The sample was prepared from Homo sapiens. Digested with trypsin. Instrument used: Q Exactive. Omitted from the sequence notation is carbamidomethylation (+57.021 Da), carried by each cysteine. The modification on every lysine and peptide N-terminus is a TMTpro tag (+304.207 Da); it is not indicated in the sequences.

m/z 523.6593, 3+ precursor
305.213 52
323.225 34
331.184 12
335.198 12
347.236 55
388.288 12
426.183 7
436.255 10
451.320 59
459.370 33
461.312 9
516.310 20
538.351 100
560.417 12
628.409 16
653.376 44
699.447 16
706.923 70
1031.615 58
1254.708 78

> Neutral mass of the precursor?
Result 1567.956 Da; calc: (m/z − 1.00728) × 3.

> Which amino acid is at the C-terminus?
Residue: lysine (K).

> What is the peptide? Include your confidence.
RALASIDSK (secure, 99%)

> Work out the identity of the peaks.
y(1) (451.320); y(2) (538.351); y(3) (653.376); b(1) (461.312); b(3)^2 (323.225); b(7) (1031.615); b(7)^2 (516.310); b(3)-17 (628.409); b(4)-17 (699.447); tag ion (305.213)

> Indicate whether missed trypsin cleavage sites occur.
1, namely after R1.

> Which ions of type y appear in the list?
y1, y2 and y3.

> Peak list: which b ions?
b1, b3 and b7.